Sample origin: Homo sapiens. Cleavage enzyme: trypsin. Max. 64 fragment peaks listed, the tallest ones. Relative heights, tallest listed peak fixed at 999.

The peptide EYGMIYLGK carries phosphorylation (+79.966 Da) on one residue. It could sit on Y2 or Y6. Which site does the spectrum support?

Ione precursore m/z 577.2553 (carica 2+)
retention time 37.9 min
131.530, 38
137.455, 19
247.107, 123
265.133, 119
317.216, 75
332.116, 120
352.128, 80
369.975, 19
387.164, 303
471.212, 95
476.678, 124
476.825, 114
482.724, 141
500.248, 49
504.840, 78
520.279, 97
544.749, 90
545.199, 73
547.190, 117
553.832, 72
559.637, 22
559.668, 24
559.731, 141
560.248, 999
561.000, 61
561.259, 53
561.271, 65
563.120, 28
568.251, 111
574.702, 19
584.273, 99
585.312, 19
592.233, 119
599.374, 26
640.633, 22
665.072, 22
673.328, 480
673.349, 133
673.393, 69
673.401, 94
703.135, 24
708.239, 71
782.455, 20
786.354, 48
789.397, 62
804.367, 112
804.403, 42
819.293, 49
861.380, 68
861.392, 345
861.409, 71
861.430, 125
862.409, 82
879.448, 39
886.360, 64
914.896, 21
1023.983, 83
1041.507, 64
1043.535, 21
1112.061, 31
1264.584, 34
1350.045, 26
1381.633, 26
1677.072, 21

The ions y4 at 560.248, y5 at 673.328 and y7 at 861.392 fit Y6 and not Y2. With the modification at Y6, the peptide reads EYGMIY[Phospho]LGK.

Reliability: 0.99
Labelled peaks: 317.216 (y3), 352.128 (internal-YGM), 560.248 (y4), 568.251 (precursor-H2O 2+), 673.328 (y5), 804.367 (y6), 861.392 (y7)